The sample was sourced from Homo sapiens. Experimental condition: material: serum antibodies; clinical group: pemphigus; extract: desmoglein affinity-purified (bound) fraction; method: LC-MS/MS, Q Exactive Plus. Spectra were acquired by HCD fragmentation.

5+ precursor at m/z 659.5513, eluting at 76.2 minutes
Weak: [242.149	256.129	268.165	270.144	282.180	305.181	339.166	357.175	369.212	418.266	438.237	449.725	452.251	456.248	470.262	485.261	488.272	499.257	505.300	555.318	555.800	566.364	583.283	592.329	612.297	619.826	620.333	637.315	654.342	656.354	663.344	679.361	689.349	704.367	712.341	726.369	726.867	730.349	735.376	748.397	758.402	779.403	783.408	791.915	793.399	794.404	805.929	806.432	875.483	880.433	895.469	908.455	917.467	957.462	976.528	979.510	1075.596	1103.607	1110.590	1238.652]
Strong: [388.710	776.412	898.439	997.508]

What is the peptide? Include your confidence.
TSGVHTFPAVLQSSGLYSLSSVVTVPSSSLGTK
Certainty: 99%

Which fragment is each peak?
776.412: y8, 388.710: y8^2, 997.508: b10, 898.439: b9, 976.528: y10, 679.361: y7, 730.349: b7, 1110.590: b11, 242.149: int(LQ), 499.257: b10^2, 1075.596: y11, 875.483: y9, 758.402: y8-H2O, 726.867: b15-H2O^2 isotope, 726.369: b15-H2O^2, 555.800: b11^2, 592.329: y6, 663.344: b13^2, 488.272: y5-NH3, 620.333: b12^2 isotope, 619.826: b12^2, 305.181: y3, 712.341: b7-H2O, 449.725: b9^2, 654.342: b13-H2O^2, 505.300: y5, 735.376: b15^2, 783.408: b16-NH3^2, 1238.652: b12, 418.266: y4, 908.455: b18-NH3^2, 791.915: b16^2, 268.165: int(PAV), 583.283: b6, 880.433: b9-H2O

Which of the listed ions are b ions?
b6, b7, b9, b10, b11, b12, b13, b15 and b16.

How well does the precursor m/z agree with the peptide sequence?
Taking 659.5511 as the calculated m/z, the error equals +0.3 ppm.